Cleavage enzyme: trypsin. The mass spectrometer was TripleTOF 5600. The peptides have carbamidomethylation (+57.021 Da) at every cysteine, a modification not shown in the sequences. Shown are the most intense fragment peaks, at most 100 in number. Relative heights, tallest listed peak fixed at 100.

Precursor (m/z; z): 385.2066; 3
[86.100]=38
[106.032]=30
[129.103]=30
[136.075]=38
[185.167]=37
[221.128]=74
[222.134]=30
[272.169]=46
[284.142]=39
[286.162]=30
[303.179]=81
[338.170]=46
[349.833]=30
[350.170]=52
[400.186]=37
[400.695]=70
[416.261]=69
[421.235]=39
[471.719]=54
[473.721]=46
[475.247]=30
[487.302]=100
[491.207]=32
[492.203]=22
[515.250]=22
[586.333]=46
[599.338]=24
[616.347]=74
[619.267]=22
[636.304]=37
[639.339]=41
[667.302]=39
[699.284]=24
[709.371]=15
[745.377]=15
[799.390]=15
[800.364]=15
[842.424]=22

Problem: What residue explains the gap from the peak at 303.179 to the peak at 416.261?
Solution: Subtraction gives 113.082, which matches the residue mass of leucine or isoleucine (L/I) (113.084).

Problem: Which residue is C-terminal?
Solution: Arginine (R).

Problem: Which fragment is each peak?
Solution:
303.179 y2
416.261 y3
487.302 y4
616.347 y5
421.235 y7++
667.302 b7
86.100 imm(L/I)

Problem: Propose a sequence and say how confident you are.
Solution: GGPTPQEAIQR (0.98)

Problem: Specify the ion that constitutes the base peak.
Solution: The peak at m/z 487.302 belongs to y4, i.e. the last 4 residues (AIQR), charge 1+.

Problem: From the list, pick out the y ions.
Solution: y2, y3, y4, y5 and y7.

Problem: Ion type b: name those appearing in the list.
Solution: b7.

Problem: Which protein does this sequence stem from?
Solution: Charged multivesicular body protein 4b (CHMP4B, Q9H444), residues 18 to 28.